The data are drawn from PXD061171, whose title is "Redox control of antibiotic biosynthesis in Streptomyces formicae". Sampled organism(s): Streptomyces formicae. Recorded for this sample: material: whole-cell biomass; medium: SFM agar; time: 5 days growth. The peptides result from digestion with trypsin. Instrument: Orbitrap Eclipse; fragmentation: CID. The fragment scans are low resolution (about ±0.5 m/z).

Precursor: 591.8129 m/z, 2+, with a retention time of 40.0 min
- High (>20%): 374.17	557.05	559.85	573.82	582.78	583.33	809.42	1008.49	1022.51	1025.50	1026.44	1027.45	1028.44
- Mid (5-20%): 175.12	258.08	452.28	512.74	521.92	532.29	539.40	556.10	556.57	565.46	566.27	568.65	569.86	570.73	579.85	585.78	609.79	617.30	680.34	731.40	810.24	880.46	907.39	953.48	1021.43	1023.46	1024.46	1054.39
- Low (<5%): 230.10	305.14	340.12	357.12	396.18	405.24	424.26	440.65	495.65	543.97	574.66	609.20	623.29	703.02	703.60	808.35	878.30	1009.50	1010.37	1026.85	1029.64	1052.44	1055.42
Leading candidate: [+304.2071]-FNGGEAQR (99%)
Modified residues: a TMTpro tag on the N-terminus
Calculated mass: 1181.6114 Da
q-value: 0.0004
Measured neutral mass: 1181.611 Da
Order taken from the database: none
What each peak is:
175.12 y1
374.17 y3
617.30 y6
731.40 y7
452.28 b1
623.29 b3
680.34 b4
809.42 b5
880.46 b6
1008.49 b7
424.26 a1
582.78 parent-H2O++
810.24 b5 iso1
1009.50 b7 iso1